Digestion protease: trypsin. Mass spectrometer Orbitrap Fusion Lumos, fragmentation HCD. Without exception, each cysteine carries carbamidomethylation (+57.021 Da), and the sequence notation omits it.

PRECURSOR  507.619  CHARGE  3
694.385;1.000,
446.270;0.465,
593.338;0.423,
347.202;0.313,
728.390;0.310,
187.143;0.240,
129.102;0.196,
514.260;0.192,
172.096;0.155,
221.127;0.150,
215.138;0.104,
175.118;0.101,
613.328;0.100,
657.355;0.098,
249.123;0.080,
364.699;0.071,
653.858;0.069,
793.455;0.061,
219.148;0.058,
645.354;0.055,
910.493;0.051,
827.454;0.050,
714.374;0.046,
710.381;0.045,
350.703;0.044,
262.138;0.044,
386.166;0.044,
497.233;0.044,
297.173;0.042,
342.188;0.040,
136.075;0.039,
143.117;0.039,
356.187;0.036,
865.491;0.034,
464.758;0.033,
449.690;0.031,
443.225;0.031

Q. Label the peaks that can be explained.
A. 175.118: y1; 187.143: a2; 215.138: b2; 221.127: internal TF-CO; 249.123: internal TF; 297.173: y5(2+); 347.202: y3; 356.187: b7-NH3(2+); 364.699: b7(2+); 386.166: internal EGQA; 443.225: internal KEGQ; 446.270: y4; 464.758: b9(2+); 593.338: y5; 653.858: y12(2+); 657.355: b6; 694.385: y6; 710.381: b7-H2O; 728.390: b7; 793.455: y7; 827.454: b8; 910.493: b9-H2O

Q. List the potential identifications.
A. TLKEGQAVTFVATR, 99%

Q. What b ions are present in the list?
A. b2, b6, b7, b8 and b9.

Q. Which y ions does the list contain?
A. y1, y3, y4, y5, y6, y7 and y12.

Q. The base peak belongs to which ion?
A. m/z 694.385 represents y6, namely the last 6 residues (TFVATR), charge 1+.

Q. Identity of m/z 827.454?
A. The peak at m/z 827.454 is the ion b8, which here means the first 8 residues (TLKEGQAV), charge 1+.